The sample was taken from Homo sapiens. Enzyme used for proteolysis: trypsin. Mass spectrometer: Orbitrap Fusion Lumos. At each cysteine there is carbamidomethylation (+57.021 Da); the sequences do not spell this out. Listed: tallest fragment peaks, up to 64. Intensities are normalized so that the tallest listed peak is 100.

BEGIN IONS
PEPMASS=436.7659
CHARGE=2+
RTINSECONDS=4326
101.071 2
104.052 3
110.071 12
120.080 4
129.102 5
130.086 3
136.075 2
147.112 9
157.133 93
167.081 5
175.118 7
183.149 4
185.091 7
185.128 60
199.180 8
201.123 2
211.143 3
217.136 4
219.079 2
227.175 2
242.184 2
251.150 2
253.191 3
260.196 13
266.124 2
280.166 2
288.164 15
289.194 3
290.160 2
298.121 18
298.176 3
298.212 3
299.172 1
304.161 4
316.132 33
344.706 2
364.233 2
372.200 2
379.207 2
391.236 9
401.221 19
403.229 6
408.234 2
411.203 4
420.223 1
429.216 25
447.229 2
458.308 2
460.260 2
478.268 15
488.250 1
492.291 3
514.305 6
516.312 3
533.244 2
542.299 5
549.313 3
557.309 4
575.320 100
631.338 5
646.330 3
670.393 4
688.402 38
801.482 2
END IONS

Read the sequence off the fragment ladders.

Neutral mass 871.517 Da (precursor m/z 436.7659, 2+).

y-ion series, C-terminus onward, starting at 19.018 (water plus a proton):
y1 147.112: +128.094 = K
y2 260.196: +113.084 = L/I
y3 391.236: +131.040 = M
y4 478.268: +87.032 = S
y5 575.320: +97.052 = P
y6 688.402: +113.082 = L/I
y7 801.482: +113.080 = L/I
Last y ion to MH+: 71.04 = A

Here is the b series, read from the N-terminus and starting from a proton (1.007):
b2 185.128: +184.121 = a gap consistent with A + L/I
b3 298.212: +113.084 = L/I

The matched peptide reads ALLPSMIK and has a calculated mass of 871.520 Da. The mass differences alone cannot distinguish L from I.

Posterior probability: 0.99
Fragment assignments: {"147.112": "y_1+", "260.196": "y_2+", "391.236": "y_3+", "478.268": "y_4+", "575.320": "y_5+", "288.164": "y_5++", "688.402": "y_6+", "344.706": "y_6++", "801.482": "y_7+", "185.128": "b_2+", "298.212": "b_3+", "129.102": "y_1-H2O+", "130.086": "y_1-NH3+", "242.184": "y_2-H2O+", "460.260": "y_4-H2O+", "557.309": "y_5-H2O+", "670.393": "y_6-H2O+", "157.133": "a_2+", "167.081": "int(PS-H2O)", "183.149": "int(LP-CO)", "185.091": "int(PS)", "211.143": "int(LP)", "219.079": "int(SM)", "280.166": "int(LPS-H2O)", "298.121": "int(PSM-H2O)", "298.176": "int(LPS)", "316.132": "int(PSM)", "429.216": "int(LPSM)", "104.052": "immonium M"}
Likely interfering peptide: LLHQLADLVER [z=3] - y_1+ 175.118, b_2+ 227.175, y_2+ 304.161, b_3+ 364.233, y_3+ 403.229, b_4+ 492.291, y_4+ 516.312, y_5+ 631.338